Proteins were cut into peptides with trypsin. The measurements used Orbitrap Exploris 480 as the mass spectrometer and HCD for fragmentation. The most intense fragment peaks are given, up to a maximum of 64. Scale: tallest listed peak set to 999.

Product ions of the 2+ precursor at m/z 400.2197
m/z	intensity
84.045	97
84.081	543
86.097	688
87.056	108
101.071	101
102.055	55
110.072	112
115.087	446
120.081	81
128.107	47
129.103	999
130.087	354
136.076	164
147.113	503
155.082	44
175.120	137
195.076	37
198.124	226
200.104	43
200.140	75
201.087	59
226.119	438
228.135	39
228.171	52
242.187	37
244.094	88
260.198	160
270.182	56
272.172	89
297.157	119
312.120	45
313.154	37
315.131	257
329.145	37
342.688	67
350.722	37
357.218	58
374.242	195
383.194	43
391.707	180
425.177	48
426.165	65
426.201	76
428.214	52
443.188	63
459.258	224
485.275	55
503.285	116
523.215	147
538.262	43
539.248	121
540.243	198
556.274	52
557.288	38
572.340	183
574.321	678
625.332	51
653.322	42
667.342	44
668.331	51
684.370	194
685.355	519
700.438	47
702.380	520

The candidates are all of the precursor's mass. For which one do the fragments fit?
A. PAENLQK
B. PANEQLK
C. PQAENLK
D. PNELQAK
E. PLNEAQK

C
Matched fragment ions of the b and y series: 3 for A, 5 for B, 11 for C, 3 for D and 3 for E.

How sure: 99%
Labelled peaks:
  84.05 imm. E-H2O
  84.08 imm. K-NH3
  86.10 imm. L/I
  87.06 imm. N
  101.07 imm. Q
  102.06 imm. E
  129.10 y1-H2O
  130.09 y1-NH3
  147.11 y1
  198.12 a2
  200.10 internal QA
  200.14 internal NL-CO
  201.09 internal AE
  226.12 b2
  228.14 internal NL
  242.19 y2-H2O
  244.09 internal EN
  260.20 y2
  297.16 b3
  315.13 internal AEN
  329.15 internal QAE
  342.69 y6-H2O(2+)
  357.22 y3-NH3
  374.24 y3
  391.71 prec-NH3(2+)
  426.20 b4
  428.21 internal AENL
  443.19 internal QAEN
  485.28 y4-H2O
  503.29 y4
  523.22 b5-NH3
  540.24 b5
  574.32 y5
  625.33 a6
  653.32 b6
  684.37 y6-H2O
  685.36 y6-NH3
  702.38 y6